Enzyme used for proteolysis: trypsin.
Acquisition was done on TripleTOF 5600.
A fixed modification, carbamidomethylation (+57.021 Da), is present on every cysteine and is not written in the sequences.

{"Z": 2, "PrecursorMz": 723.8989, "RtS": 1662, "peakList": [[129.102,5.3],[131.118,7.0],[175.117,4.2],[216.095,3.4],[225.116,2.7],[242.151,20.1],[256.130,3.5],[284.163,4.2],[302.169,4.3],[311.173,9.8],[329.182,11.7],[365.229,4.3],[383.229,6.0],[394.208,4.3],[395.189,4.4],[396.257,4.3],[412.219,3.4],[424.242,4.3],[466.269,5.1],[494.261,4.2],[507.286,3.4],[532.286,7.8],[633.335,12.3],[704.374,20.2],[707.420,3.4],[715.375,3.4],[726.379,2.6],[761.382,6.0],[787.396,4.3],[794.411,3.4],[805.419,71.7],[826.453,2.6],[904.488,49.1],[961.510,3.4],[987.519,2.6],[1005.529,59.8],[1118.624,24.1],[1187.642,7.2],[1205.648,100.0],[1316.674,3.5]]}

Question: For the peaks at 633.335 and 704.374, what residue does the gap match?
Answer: The separation is 71.039, consistent with alanine (A) at residue mass 71.037.

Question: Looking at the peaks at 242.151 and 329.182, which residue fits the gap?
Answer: The step is 87.031; serine (S) has residue mass 87.032 and matches it.

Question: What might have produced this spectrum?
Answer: LQSLTVTATSQAAR (very high)

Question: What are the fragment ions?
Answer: 1205.648 = y12, 805.419 = y8, 1005.529 = y10, 904.488 = y9, 1118.624 = y11, 704.374 = y7, 242.151 = b2, 633.335 = y6, 329.182 = b3, 311.173 = b3-H2O, 532.286 = y5, 1187.642 = y12-H2O, 394.208 = y8-H2O^2+, 175.117 = y1, 494.261 = y10-H2O^2+, 1316.674 = y13-NH3, 987.519 = y10-H2O

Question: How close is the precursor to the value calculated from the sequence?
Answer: The calculated value is m/z 723.8992, and the resulting error is -0.4 ppm.

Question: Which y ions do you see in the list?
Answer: y1, y5, y6, y7, y8, y9, y10, y11 and y12.